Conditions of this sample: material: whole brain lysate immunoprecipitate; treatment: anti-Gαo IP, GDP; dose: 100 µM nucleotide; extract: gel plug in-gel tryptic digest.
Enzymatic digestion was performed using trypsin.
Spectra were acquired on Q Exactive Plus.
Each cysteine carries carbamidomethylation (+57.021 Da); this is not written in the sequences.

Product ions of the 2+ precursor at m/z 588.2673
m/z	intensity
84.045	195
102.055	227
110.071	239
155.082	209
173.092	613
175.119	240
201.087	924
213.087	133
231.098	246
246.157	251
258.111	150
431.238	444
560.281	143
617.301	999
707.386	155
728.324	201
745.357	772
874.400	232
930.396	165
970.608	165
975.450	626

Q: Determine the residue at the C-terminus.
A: Arginine, R.

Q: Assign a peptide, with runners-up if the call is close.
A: {"AETEQGEQQR": "99%"}

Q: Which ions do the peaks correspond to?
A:
617.301,y5
201.087,b2
745.357,y6
975.450,y8
173.092,a2
431.238,y3
231.098,int. ET
175.119,y1
874.400,y7
102.055,E immonium
84.045,E-18 immonium
258.111,int. EQ
560.281,y4
213.087,int. ET-18